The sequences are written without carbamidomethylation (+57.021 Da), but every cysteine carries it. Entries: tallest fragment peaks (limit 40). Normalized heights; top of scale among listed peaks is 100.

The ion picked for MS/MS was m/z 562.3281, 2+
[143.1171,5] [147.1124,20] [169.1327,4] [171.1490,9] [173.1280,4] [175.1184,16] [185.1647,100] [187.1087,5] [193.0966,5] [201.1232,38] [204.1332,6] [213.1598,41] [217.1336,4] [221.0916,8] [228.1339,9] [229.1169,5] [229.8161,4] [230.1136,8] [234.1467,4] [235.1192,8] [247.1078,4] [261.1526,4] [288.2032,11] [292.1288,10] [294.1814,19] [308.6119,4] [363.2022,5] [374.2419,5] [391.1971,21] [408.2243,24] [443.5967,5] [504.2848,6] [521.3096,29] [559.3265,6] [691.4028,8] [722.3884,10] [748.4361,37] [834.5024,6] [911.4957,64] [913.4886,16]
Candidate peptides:
* LVYGAVLNFK, probability 99%
PTMs: none
Formula: C55H86N12O13
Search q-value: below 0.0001
Source protein: DNA-directed RNA polymerase subunit beta' (rpoC, Q6MJ10)
Taxon: Bdellovibrio bacteriovorus
Stretches of unproven order: L1-V2, G4-A5
Fragment assignments:
147.1124  y1
185.1647  a2
193.0966  int(YG-CO)
213.1598  b2
221.0916  int(YG)
228.1339  int(LN)
292.1288  int(YGA)
294.1814  y2
391.1971  y3-NH3
408.2243  y3
504.2848  b5
521.3096  y4
748.4361  y7
911.4957  y8

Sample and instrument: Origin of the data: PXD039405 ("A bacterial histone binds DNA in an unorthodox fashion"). The protease here was trypsin. Frag. method: HCD.